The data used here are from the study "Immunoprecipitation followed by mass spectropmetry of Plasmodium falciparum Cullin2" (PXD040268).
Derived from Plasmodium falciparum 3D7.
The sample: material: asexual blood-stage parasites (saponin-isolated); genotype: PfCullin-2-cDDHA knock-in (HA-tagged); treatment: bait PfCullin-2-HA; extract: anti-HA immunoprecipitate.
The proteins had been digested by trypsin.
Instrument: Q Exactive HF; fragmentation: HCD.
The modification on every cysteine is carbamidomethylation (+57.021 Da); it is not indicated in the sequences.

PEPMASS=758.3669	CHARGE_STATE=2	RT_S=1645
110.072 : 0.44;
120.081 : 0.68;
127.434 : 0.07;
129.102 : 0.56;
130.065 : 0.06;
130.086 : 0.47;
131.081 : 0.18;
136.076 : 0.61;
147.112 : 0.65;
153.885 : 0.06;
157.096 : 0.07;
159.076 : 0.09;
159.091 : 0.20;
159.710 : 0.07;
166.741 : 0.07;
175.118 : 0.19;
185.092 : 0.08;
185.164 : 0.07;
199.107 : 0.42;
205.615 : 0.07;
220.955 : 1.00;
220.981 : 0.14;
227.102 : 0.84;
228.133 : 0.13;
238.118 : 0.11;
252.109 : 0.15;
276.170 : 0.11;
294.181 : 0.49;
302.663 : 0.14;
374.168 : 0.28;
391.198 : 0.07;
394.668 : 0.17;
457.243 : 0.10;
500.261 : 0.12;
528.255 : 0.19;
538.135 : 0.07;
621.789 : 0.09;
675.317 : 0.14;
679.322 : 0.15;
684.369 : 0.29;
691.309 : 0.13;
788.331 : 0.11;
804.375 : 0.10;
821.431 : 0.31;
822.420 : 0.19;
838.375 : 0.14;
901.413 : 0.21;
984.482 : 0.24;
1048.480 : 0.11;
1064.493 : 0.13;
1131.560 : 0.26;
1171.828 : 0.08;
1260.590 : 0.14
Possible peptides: {"ASPEFYHNLYFK": "very strong"}
Modified residues: none; Chemical formula: C74H98N16O19; Theoretical neutral mass: 1514.7194 Da; Bonds covered: 9 of 11; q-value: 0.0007; Observed mass: 1514.719 Da; Order taken from the database: A1-S2, N8-L9
Ion assignments: internal-PE = 227.102 | imm. F = 120.081 | y1 = 147.112 | imm. Y = 136.076 | y1-H2O = 129.102 | y2 = 294.181 | y1-NH3 = 130.086 | imm. H = 110.072 | internal-PE-CO = 199.107 | y6 = 821.431 | y5 = 684.369 | internal-PEF = 374.168 | y8 = 1131.560 | y7 = 984.482 | internal-YHNL = 528.255 | a2 = 131.081 | internal-HN = 252.109 | y9 = 1260.590 | a3 = 228.133 | b3-H2O = 238.118 | internal-PEFYHN = 788.331 | y2-H2O = 276.170 | y3 = 457.243 | b2 = 159.076 | internal-SP = 185.092 | internal-SP-CO = 157.096 | internal-NLY = 391.198